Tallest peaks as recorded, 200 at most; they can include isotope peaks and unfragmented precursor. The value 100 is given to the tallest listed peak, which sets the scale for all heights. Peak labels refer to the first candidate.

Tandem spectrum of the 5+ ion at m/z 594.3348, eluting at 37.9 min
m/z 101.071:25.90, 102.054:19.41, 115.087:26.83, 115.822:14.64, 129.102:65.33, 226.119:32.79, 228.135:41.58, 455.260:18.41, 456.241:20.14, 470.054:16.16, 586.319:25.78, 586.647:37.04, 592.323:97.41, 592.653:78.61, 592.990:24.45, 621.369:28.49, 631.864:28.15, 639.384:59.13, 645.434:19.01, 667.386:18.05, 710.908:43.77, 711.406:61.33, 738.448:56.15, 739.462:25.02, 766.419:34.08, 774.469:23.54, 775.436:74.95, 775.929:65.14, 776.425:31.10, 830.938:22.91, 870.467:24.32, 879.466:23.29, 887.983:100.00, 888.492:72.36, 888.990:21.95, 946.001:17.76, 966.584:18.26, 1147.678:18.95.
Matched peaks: 887.983 = y15 2+ | 592.323 = y15 3+ | 592.653 = y15 3+ M+1 | 775.436 = y13 2+ | 888.492 = y15 2+ M+1 | 129.102 = y1-H2O | 711.406 = y12 2+ M+1 | 639.384 = b7 | 738.448 = b8 | 710.908 = y12 2+ | 228.135 = VQ internal | 766.419 = y13-H2O 2+ | 226.119 = PQ internal | 621.369 = b7-H2O | 631.864 = y10 2+ | 101.071 = Q immonium | 592.990 = y15 3+ M+2 | 774.469 = y6 | 879.466 = y15-NH3 2+ | 830.938 = y14-NH3 2+ | 888.990 = y15 2+ M+2 | 102.054 = E immonium | 645.434 = y5 | 667.386 = y11 2+
First choice: ALKPAGTVVQLDPQESADFLLEKLKEK
Confidence: 0.90
Modified residues: none
Molecular formula: C134H223N33O42
Calculated monoisotopic mass: 2966.6328 Da
Matched intensity: 75%
Bonds covered: 9 of 26
Source protein: Electron transfer flavoprotein small subunit (CPZ25_015215, A0A4P9CAI9)
Position in protein: 231-257
Protein's organism: Eubacterium maltosivorans
Measured neutral mass: 2966.638 Da
Residues the ladder does not order: A1-T7, V9-D12, P13-Q14, D18-L21, K23-K27

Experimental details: In terms of species, the sample is from Eubacterium maltosivorans. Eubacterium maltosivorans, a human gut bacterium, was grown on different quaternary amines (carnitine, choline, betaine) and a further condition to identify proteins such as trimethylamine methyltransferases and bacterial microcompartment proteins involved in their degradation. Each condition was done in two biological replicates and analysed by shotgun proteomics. Conditions of this sample: material: cells; medium: basal medium with 2.5 g/L peptone and 2.5 g/L yeast extract; time: late exponential phase. Digestion: trypsin. Instrument: Orbitrap Exploris 480 (fragmentation by HCD).